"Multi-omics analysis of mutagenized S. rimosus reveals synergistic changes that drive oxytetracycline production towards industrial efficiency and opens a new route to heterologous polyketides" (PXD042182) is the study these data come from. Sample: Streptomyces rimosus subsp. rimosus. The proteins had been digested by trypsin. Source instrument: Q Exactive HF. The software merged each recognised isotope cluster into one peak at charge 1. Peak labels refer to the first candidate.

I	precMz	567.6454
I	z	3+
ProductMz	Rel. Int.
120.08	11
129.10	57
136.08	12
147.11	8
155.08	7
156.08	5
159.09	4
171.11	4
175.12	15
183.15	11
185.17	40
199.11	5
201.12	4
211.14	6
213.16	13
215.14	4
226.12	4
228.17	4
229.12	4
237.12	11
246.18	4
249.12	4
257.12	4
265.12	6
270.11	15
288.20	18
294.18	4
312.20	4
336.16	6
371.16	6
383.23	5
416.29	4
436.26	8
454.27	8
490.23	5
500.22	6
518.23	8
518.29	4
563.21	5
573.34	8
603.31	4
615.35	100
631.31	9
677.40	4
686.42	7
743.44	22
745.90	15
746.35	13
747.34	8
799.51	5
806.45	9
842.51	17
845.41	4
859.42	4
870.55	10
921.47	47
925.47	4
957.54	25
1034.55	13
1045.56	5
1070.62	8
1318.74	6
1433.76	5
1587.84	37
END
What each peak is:
m/z 175.12: y1 +R
m/z 288.20: y2 +L
m/z 518.29: y4 +TE
m/z 615.35: y5 +P
m/z 743.44: y6 +K
m/z 842.51: y7 +V
m/z 957.54: y8 +D
m/z 1070.62: y9 +I
m/z 1318.74: y11 +TF
m/z 1433.76: y12 +D
m/z 745.90: y13++ +G
m/z 1587.84: y14 +P
m/z 211.14: b2 +IP
m/z 631.31: b6
m/z 859.42: b8 +ID
m/z 183.15: a2
m/z 603.31: a6
m/z 155.08: int(PG)
m/z 171.11: int(PT-CO)
m/z 199.11: int(PT)
m/z 201.12: int(ID-CO)
m/z 228.17: int(VK)
m/z 229.12: int(ID)
m/z 249.12: int(TF)
m/z 270.11: int(PGD)
m/z 371.16: int(PGDT)
m/z 518.23: int(PGDTF)
m/z 120.08: F immonium
Plausible peptides:
#1 IPGDTFIDVKPTELR (very high)
Mods: none
Calculated mass: 1699.9145 Da
Species: Streptomyces rimosus